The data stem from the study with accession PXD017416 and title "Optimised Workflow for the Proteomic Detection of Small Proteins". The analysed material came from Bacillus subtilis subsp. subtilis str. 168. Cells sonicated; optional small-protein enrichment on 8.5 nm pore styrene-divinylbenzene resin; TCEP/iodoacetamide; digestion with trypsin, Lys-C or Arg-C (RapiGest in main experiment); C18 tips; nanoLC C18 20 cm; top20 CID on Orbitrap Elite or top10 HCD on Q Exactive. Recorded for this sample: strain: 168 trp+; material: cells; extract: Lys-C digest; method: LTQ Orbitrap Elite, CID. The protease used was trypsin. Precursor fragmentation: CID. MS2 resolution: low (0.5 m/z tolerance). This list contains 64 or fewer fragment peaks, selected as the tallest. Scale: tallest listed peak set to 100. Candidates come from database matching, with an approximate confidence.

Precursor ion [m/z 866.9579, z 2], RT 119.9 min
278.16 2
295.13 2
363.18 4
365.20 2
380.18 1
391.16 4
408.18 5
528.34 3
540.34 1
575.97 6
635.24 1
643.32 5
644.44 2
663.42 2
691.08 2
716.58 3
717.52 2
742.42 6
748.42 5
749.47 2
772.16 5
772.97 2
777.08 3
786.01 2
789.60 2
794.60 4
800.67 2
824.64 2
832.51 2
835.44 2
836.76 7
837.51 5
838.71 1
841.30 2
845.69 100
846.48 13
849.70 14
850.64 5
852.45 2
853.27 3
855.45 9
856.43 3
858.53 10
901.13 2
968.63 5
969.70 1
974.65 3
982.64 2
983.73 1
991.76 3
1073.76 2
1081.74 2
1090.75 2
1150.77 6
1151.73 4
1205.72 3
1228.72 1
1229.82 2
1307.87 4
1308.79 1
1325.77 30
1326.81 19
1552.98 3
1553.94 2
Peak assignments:
* 528.34 = y4
* 643.32 = y5
* 742.42 = y6
* 855.45 = y7
* 968.63 = y8
* 1325.77 = y11
* 1552.98 = y13
* 777.08 = y13++
* 295.13 = b2
* 408.18 = b3
* 991.76 = b8
* 1090.75 = b9
* 1205.72 = b10
* 837.51 = y7-H2O
* 1307.87 = y11-H2O
* 278.16 = b2-NH3
* 391.16 = b3-NH3
* 748.42 = b6-NH3
* 974.65 = b8-NH3
* 1073.76 = b9-NH3
* 644.44 = y5 isotope
* 749.47 = b6-NH3 isotope
* 838.71 = y7-H2O isotope
* 856.43 = y7 isotope
* 969.70 = y8 isotope
* 1326.81 = y11 isotope
* 1553.94 = y13 isotope
Putative peptide: (carb)-HNLPFLLLVDDEHK (confidence 0.90)
PTMs: carbamylation on the N-terminus
Molecular formula: C79H121N21O23
Share of listed intensity explained: 38%
Taxon: Bacillus subtilis
Residues whose order the peaks leave open: P4-L6, D11-K14